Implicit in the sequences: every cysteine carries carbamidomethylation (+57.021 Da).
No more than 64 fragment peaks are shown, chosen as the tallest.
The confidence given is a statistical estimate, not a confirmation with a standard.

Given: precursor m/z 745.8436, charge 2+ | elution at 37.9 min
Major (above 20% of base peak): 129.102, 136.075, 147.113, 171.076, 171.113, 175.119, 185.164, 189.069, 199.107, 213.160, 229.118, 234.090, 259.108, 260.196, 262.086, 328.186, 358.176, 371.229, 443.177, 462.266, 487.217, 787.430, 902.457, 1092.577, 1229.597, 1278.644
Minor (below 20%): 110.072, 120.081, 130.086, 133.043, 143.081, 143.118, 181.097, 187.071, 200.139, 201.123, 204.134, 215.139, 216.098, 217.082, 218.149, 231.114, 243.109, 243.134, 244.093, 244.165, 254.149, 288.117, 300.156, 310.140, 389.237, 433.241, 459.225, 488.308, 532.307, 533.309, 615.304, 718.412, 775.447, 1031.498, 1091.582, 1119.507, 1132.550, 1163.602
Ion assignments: 175.119 (y1 +R), 462.266 (y4 +TVS), 787.430 (y7 +PLD), 902.457 (y8 +D), 1031.498 (y9 +E), 1132.550 (y10 +T), 1229.597 (y11 +P), 615.304 (y11++), 262.086 (b2 +CT), 133.043 (a1), 234.090 (a2), 300.156 (int TPT), 443.177 (int PTED)
ID: CTPTEDPLDTVSR
ID confidence: 0.99
Modified residues: only the fixed ones; Elemental formula: C60H99N17O25S; Calculated monoisotopic mass: 1489.6719 Da; Precursor error: +0.5 ppm; Intensity explained: 26%; Bonds covered: 7 of 12; Residues the ladder does not order: C1-T2, P7-D9, T10-S12

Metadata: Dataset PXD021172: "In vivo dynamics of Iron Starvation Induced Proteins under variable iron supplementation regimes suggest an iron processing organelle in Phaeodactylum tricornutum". The biological source of the sample is Phaeodactylum tricornutum. The study follows the in vivo localisation of fluorescently tagged iron starvation induced proteins in the diatom Phaeodactylum tricornutum under different iron sources and iron status. A global proteomic analysis compared iron-deficient cells with iron-deficient cells exposed to the siderophore-analogue gallium-desferrichrome (Ga(III)-DFCH) to identify cellular responses to siderophores. Experimental condition: material: cells. The digest was prepared with trypsin. The instrument used was Q Exactive Plus.